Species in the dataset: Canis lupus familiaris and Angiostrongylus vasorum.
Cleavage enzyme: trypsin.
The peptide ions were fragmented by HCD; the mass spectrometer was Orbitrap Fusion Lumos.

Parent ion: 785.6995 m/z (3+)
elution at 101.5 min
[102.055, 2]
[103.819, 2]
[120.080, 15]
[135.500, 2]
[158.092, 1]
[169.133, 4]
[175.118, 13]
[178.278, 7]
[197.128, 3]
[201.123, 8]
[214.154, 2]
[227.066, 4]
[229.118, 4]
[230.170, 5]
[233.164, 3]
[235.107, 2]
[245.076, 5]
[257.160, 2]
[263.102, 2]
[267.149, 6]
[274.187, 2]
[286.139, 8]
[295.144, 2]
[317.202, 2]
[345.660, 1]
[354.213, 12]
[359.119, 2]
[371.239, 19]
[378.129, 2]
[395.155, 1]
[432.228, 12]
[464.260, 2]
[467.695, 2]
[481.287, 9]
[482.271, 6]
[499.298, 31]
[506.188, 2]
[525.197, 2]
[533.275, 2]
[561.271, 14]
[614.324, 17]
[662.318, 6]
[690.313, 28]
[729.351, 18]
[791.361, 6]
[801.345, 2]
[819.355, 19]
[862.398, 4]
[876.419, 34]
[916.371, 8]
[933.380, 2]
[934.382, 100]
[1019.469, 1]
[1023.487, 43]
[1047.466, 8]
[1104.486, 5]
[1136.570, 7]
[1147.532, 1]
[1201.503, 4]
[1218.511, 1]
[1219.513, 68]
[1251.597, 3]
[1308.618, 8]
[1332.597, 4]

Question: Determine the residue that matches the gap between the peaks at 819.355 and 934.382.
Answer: Subtraction gives 115.027, which matches the residue mass of aspartate (D) (115.027).

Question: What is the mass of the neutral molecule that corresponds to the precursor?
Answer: Taking the proton mass 1.00728 off the m/z and then multiplying by 3 gives 2354.077 Da.

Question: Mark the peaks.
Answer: 175.118 [y1 +R], 274.187 [y2 +V], 371.239 [y3 +P], 499.298 [y4 +Q], 614.324 [y5 +D], 729.351 [y6 +D], 876.419 [y7 +F], 1023.487 [y8 +F], 1136.570 [y9 +I], 1251.597 [y10 +D], 1308.618 [y11 +G], 317.202 [b1 +[TMT6plex]-S], 432.228 [b2 +D], 561.271 [b3 +E], 690.313 [b4 +E], 819.355 [b5 +E], 934.382 [b6 +D], 1047.466 [b7 +L], 1104.486 [b8 +G], 1219.513 [b9 +D], 1332.597 [b10 +I], 158.092 [y1-17], 257.160 [y2-17], 354.213 [y3-17], 481.287 [y4-18], 482.271 [y4-17], 801.345 [b5-18], 916.371 [b6-18], 1201.503 [b9-18], 533.275 [a3], 662.318 [a4], 791.361 [a5], 1019.469 [a7], 169.133 [int PV-28], 197.128 [int PV], 201.123 [int DL-28], 227.066 [int DE-18], 229.118 [int DL], 235.107 [int FD-28], 245.076 [int DE], 263.102 [int FD], 267.149 [int FF-28], 286.139 [int DLG], 295.144 [int FF], 359.119 [int DDQ], 378.129 [int FDD], 506.188 [int FDDQ], 525.197 [int FFDD], 102.055 [immonium E], 120.080 [immonium F], 230.170 [whole tag]

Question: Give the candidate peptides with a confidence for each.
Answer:
* [TMT6plex]-SDEEEDLGDIFFDDQPVR - near certain, 99%

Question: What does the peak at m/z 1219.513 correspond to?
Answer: The signal at m/z 1219.513 is annotated b9: the first 9 residues (SDEEEDLGD), charge 1+.

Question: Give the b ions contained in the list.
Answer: b1, b2, b3, b4, b5, b6, b7, b8, b9 and b10.

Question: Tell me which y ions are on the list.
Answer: y1, y2, y3, y4, y5, y6, y7, y8, y9, y10 and y11.